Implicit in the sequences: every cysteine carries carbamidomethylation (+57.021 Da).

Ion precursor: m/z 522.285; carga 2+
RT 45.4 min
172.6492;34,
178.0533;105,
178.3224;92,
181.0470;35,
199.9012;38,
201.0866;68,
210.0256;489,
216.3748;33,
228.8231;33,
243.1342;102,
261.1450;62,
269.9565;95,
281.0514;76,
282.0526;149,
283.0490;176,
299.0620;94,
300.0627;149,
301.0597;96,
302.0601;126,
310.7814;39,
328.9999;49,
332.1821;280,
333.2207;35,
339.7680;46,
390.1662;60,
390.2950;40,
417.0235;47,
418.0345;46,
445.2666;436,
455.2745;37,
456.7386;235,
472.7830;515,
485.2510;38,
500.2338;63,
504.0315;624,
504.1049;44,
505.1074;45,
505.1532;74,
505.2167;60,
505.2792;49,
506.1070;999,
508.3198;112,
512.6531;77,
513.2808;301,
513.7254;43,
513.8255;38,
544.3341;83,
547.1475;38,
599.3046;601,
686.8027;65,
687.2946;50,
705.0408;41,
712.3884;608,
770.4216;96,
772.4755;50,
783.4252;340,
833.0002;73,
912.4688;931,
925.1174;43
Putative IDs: {"VAAEEVIAEL": "almost certain"}
Chemical formula: C46H78N10O17; Theoretical neutral mass: 1042.5546 Da; Backbone bonds with an ion: 5 of 9; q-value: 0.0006
Matched peaks:
m/z 201.0866: internal AE
m/z 243.1342: y2-H2O
m/z 261.1450: y2
m/z 332.1821: y3
m/z 445.2666: y4
m/z 500.2338: b5
m/z 513.2808: p-H2O^2
m/z 544.3341: y5
m/z 599.3046: b6
m/z 712.3884: b7
m/z 783.4252: b8
m/z 912.4688: b9

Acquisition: The biological material was derived from Staphylococcus aureus. Live cells labelled with biotinylated probes (2 µM) or DMSO, lysed in RIPA, streptavidin enrichment, on-bead trypsin digestion, C18 cleanup; nanoLC C18 60 min gradient, Orbitrap Exploris 480 DDA Top20; Proteome Discoverer 2.5. Conditions of this sample: strain: USA300 JE2; material: cells; medium: tryptic soy agar with 100 mM MgCl2; time: 24 h growth; extract: streptavidin enrichment of probe-labelled proteins. Peptides were produced with trypsin as the protease. For these spectra the fragmentation method was CID.